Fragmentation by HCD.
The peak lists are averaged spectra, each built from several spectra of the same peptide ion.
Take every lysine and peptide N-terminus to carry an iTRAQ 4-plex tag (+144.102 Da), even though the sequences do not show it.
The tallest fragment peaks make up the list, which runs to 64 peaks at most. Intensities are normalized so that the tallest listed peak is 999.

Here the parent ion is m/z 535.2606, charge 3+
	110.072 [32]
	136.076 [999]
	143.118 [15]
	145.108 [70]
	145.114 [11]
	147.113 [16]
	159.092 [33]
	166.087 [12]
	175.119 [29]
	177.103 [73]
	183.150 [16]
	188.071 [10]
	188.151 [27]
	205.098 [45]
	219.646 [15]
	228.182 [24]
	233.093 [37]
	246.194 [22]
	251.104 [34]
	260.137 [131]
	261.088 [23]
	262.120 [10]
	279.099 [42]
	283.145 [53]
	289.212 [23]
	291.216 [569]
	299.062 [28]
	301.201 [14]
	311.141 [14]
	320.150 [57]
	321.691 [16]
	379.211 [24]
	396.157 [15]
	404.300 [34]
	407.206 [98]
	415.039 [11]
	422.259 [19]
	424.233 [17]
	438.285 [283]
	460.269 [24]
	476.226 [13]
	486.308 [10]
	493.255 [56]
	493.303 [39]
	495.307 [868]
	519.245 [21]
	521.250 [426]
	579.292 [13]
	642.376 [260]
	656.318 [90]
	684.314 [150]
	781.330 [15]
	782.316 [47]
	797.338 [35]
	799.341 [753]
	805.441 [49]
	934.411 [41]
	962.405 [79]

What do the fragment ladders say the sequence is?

The precursor at m/z 535.2606, charge 3+, has a neutral mass of 1602.760 Da.

y ladder, read from the C-terminal end, beginning with water plus a proton (19.018):
y1 291.216: +272.198 = K(+144.10)
y2 438.285: +147.069 = F
y3 495.307: +57.022 = G
y4 642.376: +147.069 = F
y5 805.441: +163.065 = Y
Last y -> MH+ (whole peptide): 798.33 = a gap (residues unknown)

b-ion ladder, read starting at the N-terminus, from a single proton (1.007):
b1 260.137: +259.130 = D with the terminal +144.10
b2 407.206: +147.069 = F
b3 521.250: +114.044 = N
b4 684.314: +163.064 = Y
b5 799.341: +115.027 = D
b6 962.405: +163.064 = Y

The assignment is DFNYDYFGFK, and calculation gives its mass as 1602.760 Da.

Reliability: high
Peak identities:
imm. Y	136.076
cleaved tag	145.108
internal FG-CO	177.103
internal FG	205.098
y2++	219.646
internal YD-CO	251.104
b1	260.137
internal FN	262.120
internal YD	279.099
internal YF-CO	283.145
y1	291.216
internal YF	311.141
y4++	321.691
a2	379.211
b2	407.206
y2	438.285
a3	493.255
y3	495.307
b3	521.250
y4	642.376
a4	656.318
b4	684.314
b5-H2O	781.330
b5-NH3	782.316
b5	799.341
y5	805.441
a6	934.411
b6	962.405